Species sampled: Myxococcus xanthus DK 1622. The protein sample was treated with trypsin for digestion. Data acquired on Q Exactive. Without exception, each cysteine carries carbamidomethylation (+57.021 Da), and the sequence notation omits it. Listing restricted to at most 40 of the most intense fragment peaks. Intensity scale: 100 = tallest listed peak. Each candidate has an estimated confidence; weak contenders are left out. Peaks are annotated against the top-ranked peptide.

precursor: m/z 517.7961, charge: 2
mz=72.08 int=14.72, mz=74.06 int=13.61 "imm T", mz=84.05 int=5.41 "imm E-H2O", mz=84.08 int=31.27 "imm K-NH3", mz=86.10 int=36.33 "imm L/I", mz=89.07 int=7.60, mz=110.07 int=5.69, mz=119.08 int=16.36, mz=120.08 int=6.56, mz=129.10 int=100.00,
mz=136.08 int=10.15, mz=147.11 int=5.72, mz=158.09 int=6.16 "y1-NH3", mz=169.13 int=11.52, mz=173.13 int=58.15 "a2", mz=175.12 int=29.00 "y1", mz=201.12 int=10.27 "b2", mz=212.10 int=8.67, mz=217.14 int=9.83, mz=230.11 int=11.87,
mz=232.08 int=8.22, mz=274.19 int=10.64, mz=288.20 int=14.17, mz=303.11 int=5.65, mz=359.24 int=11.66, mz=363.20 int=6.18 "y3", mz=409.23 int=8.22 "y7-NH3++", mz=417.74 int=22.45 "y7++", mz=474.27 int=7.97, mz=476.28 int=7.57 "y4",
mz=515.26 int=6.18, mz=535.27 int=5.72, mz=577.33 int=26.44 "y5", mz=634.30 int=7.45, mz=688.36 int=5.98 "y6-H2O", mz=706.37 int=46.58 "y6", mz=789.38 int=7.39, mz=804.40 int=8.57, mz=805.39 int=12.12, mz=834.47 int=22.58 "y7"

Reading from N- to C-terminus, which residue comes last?
That is arginine (R).

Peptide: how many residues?
Length: 9 residues.

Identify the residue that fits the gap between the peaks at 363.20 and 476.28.
Observed difference: 113.08. Matching residue: leucine or isoleucine (L/I). Residue mass: 113.08.

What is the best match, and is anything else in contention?
SLKETLTSR
P(correct): 0.99

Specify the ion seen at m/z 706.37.
The signal at m/z 706.37 is annotated y6: the last 6 residues (ETLTSR), charge 1+.

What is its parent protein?
Patatin-like phospholipase family protein (MXAN_4295, Q1D4F3), residues 27 to 35.

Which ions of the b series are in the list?
b2.

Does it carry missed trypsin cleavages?
1, on the C-terminal side of K3.